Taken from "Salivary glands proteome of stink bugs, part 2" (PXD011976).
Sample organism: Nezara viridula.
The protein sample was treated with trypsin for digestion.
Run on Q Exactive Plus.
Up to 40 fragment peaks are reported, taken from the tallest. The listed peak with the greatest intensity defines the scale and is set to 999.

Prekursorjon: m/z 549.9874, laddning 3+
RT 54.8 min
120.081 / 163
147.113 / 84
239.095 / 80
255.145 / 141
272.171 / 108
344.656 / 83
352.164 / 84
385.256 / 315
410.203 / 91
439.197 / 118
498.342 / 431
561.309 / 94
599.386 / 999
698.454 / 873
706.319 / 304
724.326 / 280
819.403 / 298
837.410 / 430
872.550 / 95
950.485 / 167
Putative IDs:
1) DHVSPTSLLVTLIPR (99%)
Modifications: none | Chemical formula: C74H126N20O22 | Calculated mass: 1646.9356 Da | Precursor error: +2.9 ppm | Matched intensity: 89% | Cleavages seen: 9 of 14 | Organism: Nezara viridula | Neutral mass: 1646.940 Da
Explained peaks: y2-NH3 255.145, y2 272.171, b3 352.164, y3 385.256, b8-H2O++ 410.203, b4 439.197, y4 498.342, y5 599.386, y6 698.454, b7-H2O 706.319, b7 724.326, b8-H2O 819.403, b8 837.410, b9 950.485